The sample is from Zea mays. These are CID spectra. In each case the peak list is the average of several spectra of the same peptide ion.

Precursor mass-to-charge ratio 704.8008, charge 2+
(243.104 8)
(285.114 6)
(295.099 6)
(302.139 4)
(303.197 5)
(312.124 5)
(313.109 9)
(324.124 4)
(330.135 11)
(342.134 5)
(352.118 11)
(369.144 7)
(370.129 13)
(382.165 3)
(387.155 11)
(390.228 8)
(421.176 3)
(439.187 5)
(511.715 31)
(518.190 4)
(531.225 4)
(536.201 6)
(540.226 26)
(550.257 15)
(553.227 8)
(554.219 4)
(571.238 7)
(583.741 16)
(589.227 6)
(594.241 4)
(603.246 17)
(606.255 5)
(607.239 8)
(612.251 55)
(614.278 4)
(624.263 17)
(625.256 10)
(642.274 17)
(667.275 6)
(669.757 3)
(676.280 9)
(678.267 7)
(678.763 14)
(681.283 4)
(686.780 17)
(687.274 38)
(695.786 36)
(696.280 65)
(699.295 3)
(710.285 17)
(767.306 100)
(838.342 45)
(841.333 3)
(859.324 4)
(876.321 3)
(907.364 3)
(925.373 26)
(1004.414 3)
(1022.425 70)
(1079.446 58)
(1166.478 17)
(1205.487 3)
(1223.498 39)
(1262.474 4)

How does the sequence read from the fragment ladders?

A neutral mass of 1407.587 Da follows from the precursor at m/z 704.8008 with charge 2+.

From a start of water plus a proton (19.018), the y ions read from the C-terminal end:
y ion 303.197: +284.179 = a gap (could be K + R, or Q + R, in either order)
y ion 390.228: +87.031 = S
y ion 550.257: +160.029 = a gap (could be C + G, in either order)
y ion 710.285: +160.028 = a gap (could be C + G, in either order)
y ion 767.306: +57.021 = G
y ion 838.342: +71.036 = A
y ion 925.373: +87.031 = S
y ion 1022.425: +97.052 = P
y ion 1079.446: +57.021 = G
y ion 1166.478: +87.032 = S
y ion 1223.498: +57.020 = G
MH+ minus the last y ion: 185.10 = a gap (could be A + N, or G + Q, in either order)

b-ion ladder, read starting at the N-terminus, from a single proton (1.007):
b ion 243.104: +242.097 = a gap (could be N + Q, in either order)
b ion 330.135: +87.031 = S
b ion 387.155: +57.020 = G
b ion 571.238: +184.083 = a gap (could be P + S, in either order)
b ion 642.274: +71.036 = A
b ion 699.295: +57.021 = G
b ion 859.324: +160.029 = a gap (could be C + G, in either order)
b ion 1262.474: +403.150 = a stretch of undetermined residues
Gap between the last b ion and the whole peptide (MH+, less water): 128.11 = K

Joining the ladders at b 1262.474 and y 303.197: 156.07 = a stretch of undetermined residues

Combined: [185.10]GSGPSAG[160.029][160.029]S[156.07]K. These steps give only the mass of each gap.

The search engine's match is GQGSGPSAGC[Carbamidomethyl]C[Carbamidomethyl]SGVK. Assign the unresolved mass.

- GQ: calculated 185.080, observed 185.10
- C[Carbamidomethyl]: calculated 160.031, observed 160.029
- C[Carbamidomethyl]: calculated 160.031, observed 160.029
- GV: calculated 156.090, observed 156.07
Total: 1407.587 Da calculated, 1407.587 Da from the precursor.

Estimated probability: 99%
Peak assignments: 243.104 b3 | 302.139 a4 | 303.197 y3 | 312.124 b4-H2O | 313.109 b4-NH3 | 330.135 b4 | 369.144 b5-H2O | 370.129 b5-NH3 | 387.155 b5 | 390.228 y4 | 511.715 y10^2 | 531.225 y11-H2O^2 | 540.226 y11^2 | 550.257 y5 | 553.227 b7-H2O | 571.238 b7 | 583.741 y12^2 | 603.246 y13-H2O^2 | 612.251 y13^2 | 614.278 a8 | 624.263 b8-H2O | 625.256 b8-H2O isotope | 642.274 b8 | 667.275 y14-H2O^2 | 676.280 y14^2 | 681.283 b9-H2O | 695.786 parent-H2O^2 | 696.280 parent-NH3^2 | 699.295 b9 | 710.285 y6 | 767.306 y7 | 838.342 y8 | 859.324 b10 | 907.364 y9-H2O | 925.373 y9 | 1004.414 y10-H2O | 1022.425 y10 | 1079.446 y11 | 1166.478 y12 | 1205.487 y13-H2O | 1223.498 y13 | 1262.474 b14